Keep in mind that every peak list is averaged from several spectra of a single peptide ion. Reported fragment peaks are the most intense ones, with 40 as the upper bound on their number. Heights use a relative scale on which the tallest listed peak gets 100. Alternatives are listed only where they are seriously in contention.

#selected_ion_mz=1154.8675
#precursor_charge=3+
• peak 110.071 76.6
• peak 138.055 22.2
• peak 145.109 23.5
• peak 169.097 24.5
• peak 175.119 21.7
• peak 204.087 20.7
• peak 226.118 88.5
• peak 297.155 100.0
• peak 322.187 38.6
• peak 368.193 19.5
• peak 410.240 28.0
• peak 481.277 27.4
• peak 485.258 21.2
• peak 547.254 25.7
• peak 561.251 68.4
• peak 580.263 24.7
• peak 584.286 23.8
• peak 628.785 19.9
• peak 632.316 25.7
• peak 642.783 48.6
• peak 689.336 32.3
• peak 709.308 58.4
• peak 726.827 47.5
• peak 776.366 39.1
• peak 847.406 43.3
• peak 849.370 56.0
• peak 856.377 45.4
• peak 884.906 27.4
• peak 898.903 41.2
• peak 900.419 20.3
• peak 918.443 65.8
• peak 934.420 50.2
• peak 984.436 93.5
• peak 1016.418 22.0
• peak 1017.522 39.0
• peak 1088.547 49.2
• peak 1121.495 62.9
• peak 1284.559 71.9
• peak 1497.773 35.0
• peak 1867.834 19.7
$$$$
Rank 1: (itraq4)-FC(cam)QEFQHYPAMGGVAPQALAVAASGPGSS(ph)FR
P(correct): 0.80
Other possibilities: (itraq4)-FC(cam)QEFQHYPAMGGVAPQALAVAASGPGS(ph)SFR 0.20
These differ only in where the modification sits.
Assigned peaks (first sequence):
297.155  int APQ
984.436  b6
226.118  int PQ
110.071  immonium H
1284.559  b8
561.251  b7++
918.443  y10-H3PO4
1121.495  b7
709.308  b4
849.370  b13++
934.420  b15++
1088.547  y12-H3PO4
642.783  b8++
726.827  b10++
856.377  b5
847.406  y9-H3PO4
898.903  b14++
776.366  y8-H3PO4
322.187  y2
1497.773  y16-H3PO4
689.336  y7-H3PO4
410.240  int PQAL
481.277  int PQALA
632.316  y6-H3PO4
580.263  b3
169.097  int PA
145.109  tag ion
1016.418  y10
175.119  y1
1867.834  b15
368.193  int APQA

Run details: Sample source (organism): Mus musculus. MS/MS fragmentation: HCD.